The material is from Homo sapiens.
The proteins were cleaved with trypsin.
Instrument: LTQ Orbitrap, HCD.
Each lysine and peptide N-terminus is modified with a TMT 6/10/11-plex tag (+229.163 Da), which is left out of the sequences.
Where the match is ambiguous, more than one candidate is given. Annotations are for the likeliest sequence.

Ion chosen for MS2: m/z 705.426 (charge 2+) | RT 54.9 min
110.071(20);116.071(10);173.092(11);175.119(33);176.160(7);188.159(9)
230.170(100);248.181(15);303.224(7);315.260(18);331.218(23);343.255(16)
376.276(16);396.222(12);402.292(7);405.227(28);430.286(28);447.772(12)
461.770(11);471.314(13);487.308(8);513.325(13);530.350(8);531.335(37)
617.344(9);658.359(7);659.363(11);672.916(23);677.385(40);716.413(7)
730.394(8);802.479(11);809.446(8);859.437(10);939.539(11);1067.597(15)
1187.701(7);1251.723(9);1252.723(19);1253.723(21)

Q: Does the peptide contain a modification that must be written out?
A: No, none to report.

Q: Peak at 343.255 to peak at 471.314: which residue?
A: Gap: 128.059 | Match: glutamine (Q) | Residue mass: 128.059

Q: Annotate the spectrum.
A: 175.119 y1, 802.479 y7, 939.539 y8, 1067.597 y9, 343.255 b1, 471.314 b2, 809.446 b5, 405.227 b5^2, 461.770 b6^2, 396.222 b5-H2O^2, 315.260 a1, 110.071 Imm-H, 230.170 cleaved tag

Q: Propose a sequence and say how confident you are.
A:
1. IQHSNIVTLR: 99%

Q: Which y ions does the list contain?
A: y1, y7, y8 and y9.

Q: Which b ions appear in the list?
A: b1, b2, b5 and b6.

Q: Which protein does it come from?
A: PAN2-PAN3 deadenylation complex subunit PAN3 (PAN3, Q58A45), residues 543 to 552.

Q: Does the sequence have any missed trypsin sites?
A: It has none.